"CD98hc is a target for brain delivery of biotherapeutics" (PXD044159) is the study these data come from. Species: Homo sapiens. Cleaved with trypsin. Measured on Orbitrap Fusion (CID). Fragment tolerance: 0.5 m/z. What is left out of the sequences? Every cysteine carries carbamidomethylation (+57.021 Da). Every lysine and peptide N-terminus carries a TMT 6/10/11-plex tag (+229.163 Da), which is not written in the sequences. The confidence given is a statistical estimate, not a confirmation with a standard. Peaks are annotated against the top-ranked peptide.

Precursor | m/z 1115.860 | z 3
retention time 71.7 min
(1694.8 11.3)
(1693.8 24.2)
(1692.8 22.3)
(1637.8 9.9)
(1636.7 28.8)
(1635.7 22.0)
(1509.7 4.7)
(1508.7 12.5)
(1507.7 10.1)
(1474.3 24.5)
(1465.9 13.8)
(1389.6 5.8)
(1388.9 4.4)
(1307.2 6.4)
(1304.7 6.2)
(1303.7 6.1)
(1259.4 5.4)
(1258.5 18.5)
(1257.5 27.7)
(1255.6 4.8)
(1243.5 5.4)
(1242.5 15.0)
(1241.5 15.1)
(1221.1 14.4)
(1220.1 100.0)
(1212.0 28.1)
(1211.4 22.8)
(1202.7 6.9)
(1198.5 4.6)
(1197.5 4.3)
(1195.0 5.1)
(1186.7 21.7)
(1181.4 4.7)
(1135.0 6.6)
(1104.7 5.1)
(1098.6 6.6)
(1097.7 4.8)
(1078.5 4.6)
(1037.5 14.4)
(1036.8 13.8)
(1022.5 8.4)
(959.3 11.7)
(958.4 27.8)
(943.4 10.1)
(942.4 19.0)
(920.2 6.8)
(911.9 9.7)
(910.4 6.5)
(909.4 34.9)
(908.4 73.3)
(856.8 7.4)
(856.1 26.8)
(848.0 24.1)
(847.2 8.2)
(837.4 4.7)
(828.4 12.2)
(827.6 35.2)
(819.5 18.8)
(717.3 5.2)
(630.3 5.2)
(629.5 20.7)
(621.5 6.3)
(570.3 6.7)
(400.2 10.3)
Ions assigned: y7 (717.3); y10 +P(ox)GA (958.4); y13 +P(ox)GE (1257.5); y13^2 (629.5); y17^2 (827.6); y18^2 +G (856.1); b2 +GL (400.2); b4 +P(ox)G (570.3); b7 +PP(ox)G (837.4); b8 +A (908.4); b10 +P(ox)G (1078.5); b12 +PQ (1303.7); b14 +GF (1507.7); b15 +Q (1635.7); b16 +G (1692.8); b23^2 (1195.0); b7-18 (819.5); b8 iso1 (909.4); y10 iso1 (959.3); y13 iso1 (1258.5); b12 iso1 (1304.7); b16 iso1 (1693.8)
Interpretation: GLP(ox)GPP(ox)GAP(ox)GPQGFQGPP(ox)GEP(ox)GEP(ox)GASGPM(ox)GPR, probability 30%; else something unlisted, probability 70%
Precursor neutral mass: 3344.558 Da